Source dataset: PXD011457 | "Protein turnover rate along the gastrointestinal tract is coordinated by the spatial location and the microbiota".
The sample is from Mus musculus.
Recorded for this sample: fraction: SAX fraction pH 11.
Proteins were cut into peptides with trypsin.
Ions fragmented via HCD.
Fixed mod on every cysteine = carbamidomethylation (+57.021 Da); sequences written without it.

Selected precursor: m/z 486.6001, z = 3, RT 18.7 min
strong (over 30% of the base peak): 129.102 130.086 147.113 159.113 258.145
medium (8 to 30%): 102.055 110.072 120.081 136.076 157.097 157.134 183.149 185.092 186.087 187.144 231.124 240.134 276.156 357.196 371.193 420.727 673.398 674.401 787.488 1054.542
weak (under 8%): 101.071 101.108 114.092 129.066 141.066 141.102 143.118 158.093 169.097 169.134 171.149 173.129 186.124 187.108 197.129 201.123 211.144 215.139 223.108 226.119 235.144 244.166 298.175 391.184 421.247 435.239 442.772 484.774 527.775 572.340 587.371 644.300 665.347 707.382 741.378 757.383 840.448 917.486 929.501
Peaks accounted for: y1 at 147.113 | y2 at 276.156 | y3 at 391.184 | y11^2+ at 665.347 | b7^2+ at 435.239 | b8^2+ at 484.774 | y1-H2O at 129.102 | y1-NH3 at 130.086 | y2-H2O at 258.145 | a1 at 101.108 | imm. E at 102.055 | imm. H at 110.072 | imm. Y at 136.076
Suggested sequence: KHGRNYIVVDEK - very strong, 99%
Mods: none; Mass error: -0.1 ppm; Matched intensity: 43%; Backbone bonds with an ion: 6 of 11; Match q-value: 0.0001; From protein: Unconventional myosin-XVIIIa (Myo18a, Q9JMH9); Protein positions: 1131-1142; Taxon: Mus musculus; Stretches of unproven order: H2-I7